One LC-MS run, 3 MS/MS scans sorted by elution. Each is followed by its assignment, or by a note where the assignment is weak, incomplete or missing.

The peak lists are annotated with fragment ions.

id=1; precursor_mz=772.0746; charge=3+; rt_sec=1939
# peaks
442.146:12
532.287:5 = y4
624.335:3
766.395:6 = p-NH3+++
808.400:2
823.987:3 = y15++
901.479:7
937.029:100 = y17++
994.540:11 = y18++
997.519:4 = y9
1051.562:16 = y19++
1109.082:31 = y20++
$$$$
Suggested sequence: PDNDPELARPVIGGLTHPYPR [90%]

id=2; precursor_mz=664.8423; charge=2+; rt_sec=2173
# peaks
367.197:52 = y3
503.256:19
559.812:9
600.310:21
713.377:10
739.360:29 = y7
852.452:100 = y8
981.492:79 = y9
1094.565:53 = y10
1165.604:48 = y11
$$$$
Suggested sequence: YALELS(fo)SAVYGK [45%]; YALELSS(fo)AVYGK [45%]

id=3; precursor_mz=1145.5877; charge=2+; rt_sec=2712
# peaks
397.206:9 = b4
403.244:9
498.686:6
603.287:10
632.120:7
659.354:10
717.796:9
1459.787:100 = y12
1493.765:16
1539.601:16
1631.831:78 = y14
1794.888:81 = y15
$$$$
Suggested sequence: LDPAVYGDPTSLITW(ox)EIVER [30%]; LDPAVYGDP(ox)TSLITWEIVER [5%]

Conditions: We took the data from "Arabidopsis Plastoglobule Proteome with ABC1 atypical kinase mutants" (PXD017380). Sample from Arabidopsis thaliana. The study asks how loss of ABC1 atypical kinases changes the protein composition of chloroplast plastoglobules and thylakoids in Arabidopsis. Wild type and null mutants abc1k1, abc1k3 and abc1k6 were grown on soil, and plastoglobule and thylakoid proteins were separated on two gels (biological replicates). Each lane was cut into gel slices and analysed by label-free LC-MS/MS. Thylakoids pelleted from leaf homogenate; plastoglobules released by sonication and floated on sucrose, lyophilized; SDS-PAGE, lanes cut into 7 or 9 slices, in-gel trypsin digestion; label-free nano-LC-MS/MS on Q Exactive. Sample conditions: strain: Col-0; time: 2.5 weeks growth; medium: soil, 16 hour photoperiod. Digest: trypsin. Source instrument: Q Exactive.